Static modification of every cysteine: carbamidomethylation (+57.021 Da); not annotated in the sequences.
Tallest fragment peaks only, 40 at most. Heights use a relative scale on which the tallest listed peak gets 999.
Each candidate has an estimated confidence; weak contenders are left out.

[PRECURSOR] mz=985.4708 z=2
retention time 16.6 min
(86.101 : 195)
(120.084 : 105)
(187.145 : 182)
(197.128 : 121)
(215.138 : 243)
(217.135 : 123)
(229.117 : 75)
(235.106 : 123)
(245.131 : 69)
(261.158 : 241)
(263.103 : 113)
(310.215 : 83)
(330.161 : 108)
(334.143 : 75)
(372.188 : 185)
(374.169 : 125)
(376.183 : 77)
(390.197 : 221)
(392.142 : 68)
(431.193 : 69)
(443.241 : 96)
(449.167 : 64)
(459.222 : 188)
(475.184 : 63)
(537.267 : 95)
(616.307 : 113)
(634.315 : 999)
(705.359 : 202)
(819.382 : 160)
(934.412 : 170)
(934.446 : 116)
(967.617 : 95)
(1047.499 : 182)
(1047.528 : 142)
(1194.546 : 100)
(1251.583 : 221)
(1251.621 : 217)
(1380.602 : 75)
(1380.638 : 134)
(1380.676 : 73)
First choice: LTIDFEGFIDNAPFEGGK, 0.99
Modifications: none
Calculated mass: 1968.9469 Da
Explained intensity: 69%
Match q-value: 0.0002
Organism: Helicobacter pylori
Observed mass: 1968.927 Da
Interpreted peaks:
ion	m/z
a2	187.145
b2-H2O	197.128
b2	215.138
internal ID	229.117
internal DF-CO	235.106
y3	261.158
internal DF	263.103
b3-H2O	310.215
y4-H2O	372.188
internal PFE	374.169
internal IDF	376.183
y4	390.197
internal DFE	392.142
internal PFEG	431.193
b4	443.241
internal DFEG	449.167
y5	537.267
y6-H2O	616.307
y6	634.315
y7	705.359
y9	934.412
y10	1047.499
y12	1251.583
y13	1380.638

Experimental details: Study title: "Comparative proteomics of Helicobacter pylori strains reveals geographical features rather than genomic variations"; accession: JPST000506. Conditions of this sample: organism: Helicobacter pylori. Digestion: trypsin.